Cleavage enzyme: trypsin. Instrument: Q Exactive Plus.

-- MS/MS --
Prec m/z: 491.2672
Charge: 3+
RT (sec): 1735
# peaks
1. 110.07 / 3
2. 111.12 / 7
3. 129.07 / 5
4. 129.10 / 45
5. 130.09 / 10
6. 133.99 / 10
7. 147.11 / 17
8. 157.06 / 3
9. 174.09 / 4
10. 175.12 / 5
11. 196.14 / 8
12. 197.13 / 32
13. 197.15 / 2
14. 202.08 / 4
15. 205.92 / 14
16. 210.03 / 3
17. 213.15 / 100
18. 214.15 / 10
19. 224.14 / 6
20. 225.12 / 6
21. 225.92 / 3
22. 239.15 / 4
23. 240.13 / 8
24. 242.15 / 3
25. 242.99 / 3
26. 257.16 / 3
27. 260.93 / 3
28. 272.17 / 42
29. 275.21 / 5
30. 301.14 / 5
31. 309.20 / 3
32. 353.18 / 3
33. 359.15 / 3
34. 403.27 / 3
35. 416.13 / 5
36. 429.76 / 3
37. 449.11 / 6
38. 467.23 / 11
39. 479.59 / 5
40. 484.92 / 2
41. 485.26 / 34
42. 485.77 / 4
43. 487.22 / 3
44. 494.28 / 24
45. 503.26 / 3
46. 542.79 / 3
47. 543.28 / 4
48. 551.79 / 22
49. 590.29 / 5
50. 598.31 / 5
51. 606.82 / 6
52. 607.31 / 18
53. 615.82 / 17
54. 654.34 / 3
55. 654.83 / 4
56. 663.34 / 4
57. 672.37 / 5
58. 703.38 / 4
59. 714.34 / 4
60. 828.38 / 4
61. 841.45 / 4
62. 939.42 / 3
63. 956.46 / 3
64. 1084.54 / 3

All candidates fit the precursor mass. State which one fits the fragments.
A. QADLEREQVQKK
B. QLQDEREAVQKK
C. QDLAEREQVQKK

Best fit: B
How many b and y ions does each candidate match? 5 for A, 10 for B and 5 for C.

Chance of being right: 0.99
Labelled peaks: [(129.10, "y1-H2O"), (130.09, "y1-NH3"), (147.11, "y1"), (214.15, "a2"), (224.14, "b2-H2O"), (225.12, "b2-NH3"), (242.15, "b2"), (275.21, "y2"), (353.18, "b3-NH3"), (403.27, "y3"), (429.76, "y7 2+"), (467.23, "b4-H2O"), (485.26, "p-H2O 3+"), (485.77, "y8-NH3 2+"), (494.28, "y8 2+"), (542.79, "y9-H2O 2+"), (543.28, "y9-NH3 2+"), (551.79, "y9 2+"), (590.29, "b10-H2O 2+"), (606.82, "y10-H2O 2+"), (607.31, "y10-NH3 2+"), (615.82, "y10 2+"), (654.34, "b11-H2O 2+"), (654.83, "b11-NH3 2+"), (663.34, "b11 2+"), (672.37, "y11 2+")]